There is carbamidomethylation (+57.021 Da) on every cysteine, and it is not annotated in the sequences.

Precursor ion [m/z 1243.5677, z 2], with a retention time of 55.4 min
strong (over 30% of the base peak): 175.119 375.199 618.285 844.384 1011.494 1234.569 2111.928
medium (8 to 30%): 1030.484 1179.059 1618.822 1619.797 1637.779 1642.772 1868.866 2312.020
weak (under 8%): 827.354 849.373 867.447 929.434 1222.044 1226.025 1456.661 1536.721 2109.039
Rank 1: EYGDRVETTYIESVPEGADAER
Certainty: probable
Precursor mass error: -1.5 ppm
Matched intensity: 89%
Bonds covered: 9 of 21
Species: Paracoccus denitrificans
Peaks accounted for:
  175.119 y1
  375.199 y3
  618.285 y6
  844.384 y8
  1030.484 y10
  1536.721 y14
  1637.779 y15
  1011.494 y18++
  1179.059 y21++
  849.373 b7
  1456.661 b12
  1642.772 b14
  1868.866 b16
  2111.928 b19
  2312.020 b21
  827.354 y8-NH3
  1234.569 p-H2O++

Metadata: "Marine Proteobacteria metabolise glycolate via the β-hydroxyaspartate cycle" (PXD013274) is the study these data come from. Sample: Paracoccus denitrificans PD1222. Sample conditions: strain: PD1222; material: cells; time: mid-exponential phase; extract: SDS lysate, tryptic peptides (SP3). The digest was prepared with trypsin. These spectra were measured on Q Exactive.